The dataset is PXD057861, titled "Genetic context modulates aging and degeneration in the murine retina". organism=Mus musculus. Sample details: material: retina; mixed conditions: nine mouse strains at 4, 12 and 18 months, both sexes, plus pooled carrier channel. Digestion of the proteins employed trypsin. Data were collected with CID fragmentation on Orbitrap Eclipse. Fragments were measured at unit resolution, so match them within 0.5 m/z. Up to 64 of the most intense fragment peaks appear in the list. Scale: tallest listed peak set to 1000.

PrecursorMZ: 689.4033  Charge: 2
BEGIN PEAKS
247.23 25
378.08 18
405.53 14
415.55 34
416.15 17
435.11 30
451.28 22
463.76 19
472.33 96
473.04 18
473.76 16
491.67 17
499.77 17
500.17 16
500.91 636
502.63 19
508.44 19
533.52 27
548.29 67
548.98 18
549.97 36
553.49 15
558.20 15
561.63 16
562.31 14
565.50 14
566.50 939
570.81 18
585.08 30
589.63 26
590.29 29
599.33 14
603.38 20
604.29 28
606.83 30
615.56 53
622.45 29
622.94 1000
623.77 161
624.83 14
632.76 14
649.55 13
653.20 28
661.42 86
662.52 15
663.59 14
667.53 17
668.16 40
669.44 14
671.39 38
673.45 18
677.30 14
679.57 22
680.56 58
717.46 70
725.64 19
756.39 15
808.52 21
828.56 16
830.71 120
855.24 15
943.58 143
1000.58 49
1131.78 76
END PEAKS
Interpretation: (+304.21)-DLAILLGMLD (prob. 0.90)
PTMs: a TMTpro tag on the N-terminus | Molecular formula: C56[13C]7H109N11[15N]2O18S | Monoisotopic mass: 1376.7910 Da | Cleavages seen: 7 of 9 | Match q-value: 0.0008 | Source protein: Peroxiredoxin-6 (Prdx6, O08709) | Residues: 109-118 | Neutral mass: 1376.792 Da | Residues the ladder does not order: D1-L2, L9-D10
Annotated peaks: y2 at 247.23, y4 at 435.11, b2 at 533.52, y5 at 548.29, b3 at 604.29, y6 at 661.42, y6 iso1 at 662.52, precursor-18^2+ at 680.56, b4 at 717.46, b5 at 830.71, b6 at 943.58, b7 at 1000.58, b8 at 1131.78